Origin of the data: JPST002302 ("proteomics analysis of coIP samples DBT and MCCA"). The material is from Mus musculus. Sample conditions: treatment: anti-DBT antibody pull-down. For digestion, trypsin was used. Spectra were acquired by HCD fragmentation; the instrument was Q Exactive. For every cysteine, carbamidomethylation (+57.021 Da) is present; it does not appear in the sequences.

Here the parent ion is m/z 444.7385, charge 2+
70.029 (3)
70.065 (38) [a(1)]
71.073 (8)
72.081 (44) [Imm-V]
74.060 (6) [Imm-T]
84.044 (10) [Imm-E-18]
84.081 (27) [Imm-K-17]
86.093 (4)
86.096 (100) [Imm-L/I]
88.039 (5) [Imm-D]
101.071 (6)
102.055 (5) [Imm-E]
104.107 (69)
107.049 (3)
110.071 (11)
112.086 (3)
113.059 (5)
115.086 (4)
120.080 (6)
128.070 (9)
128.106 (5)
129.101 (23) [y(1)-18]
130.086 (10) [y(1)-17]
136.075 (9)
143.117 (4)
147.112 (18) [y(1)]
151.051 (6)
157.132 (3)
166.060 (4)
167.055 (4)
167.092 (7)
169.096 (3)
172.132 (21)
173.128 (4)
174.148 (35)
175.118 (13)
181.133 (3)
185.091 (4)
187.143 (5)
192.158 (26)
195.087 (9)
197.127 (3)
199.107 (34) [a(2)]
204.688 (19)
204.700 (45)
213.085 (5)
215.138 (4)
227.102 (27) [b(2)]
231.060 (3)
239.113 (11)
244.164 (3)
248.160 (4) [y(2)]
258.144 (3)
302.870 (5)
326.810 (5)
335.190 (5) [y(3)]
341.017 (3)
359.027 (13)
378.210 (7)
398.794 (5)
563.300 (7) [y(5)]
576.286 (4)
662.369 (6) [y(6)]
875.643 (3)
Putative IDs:
#1 [+26.0157]-AEVLDSTK: 40%
Observed mass: 887.462 Da